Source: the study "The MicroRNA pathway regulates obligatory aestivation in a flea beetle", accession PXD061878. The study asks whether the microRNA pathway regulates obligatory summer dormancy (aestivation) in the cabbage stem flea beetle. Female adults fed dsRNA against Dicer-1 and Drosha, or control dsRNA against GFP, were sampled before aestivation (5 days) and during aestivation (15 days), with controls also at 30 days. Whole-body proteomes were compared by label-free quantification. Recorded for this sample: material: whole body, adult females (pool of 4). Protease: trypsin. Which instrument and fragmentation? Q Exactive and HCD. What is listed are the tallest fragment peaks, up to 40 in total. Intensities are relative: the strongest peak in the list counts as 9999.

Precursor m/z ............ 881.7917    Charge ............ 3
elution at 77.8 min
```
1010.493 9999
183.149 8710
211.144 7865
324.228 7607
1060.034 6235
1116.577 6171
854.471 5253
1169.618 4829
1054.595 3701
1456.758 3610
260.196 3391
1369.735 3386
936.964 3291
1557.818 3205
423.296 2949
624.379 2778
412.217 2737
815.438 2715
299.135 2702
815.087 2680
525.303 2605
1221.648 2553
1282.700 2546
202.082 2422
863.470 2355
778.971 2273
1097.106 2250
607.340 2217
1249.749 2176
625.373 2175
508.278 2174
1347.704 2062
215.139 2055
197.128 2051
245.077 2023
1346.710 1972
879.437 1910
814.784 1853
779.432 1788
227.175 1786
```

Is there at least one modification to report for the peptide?
Negative.

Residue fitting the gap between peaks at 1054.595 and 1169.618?
The gap equals 115.023 and corresponds to aspartate (D), which has a residue mass of 115.027.

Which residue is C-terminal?
It is lysine (K).

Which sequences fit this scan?
NSPILVFDEATSSLDSITEHNILK
Conf.: 0.99
Next best: none

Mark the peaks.
183.149 → int PI-CO
197.128 → int IT-H2O
202.082 → b2
211.144 → int PI
215.139 → int IT
227.175 → int IL
245.077 → int DE
260.196 → y2
299.135 → b3
324.228 → int PIL
412.217 → b4
423.296 → int PILV
508.278 → b5-NH3
525.303 → b5
607.340 → b6-NH3
624.379 → b6
854.471 → y7
879.437 → y16^2
936.964 → y17^2
1010.493 → y18^2
1054.595 → y9
1060.034 → y19^2
1116.577 → y20^2
1169.618 → y10
1221.648 → y22^2
1282.700 → y11
1369.735 → y12
1456.758 → y13
1557.818 → y14

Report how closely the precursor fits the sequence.
The theoretical m/z is 881.7886, which gives an error of +3.5 ppm.

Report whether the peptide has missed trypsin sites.
Missed sites: 0.

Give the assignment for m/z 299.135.
Peak at m/z 299.135, assigned b3: the first 3 residues (NSP), charge 1+.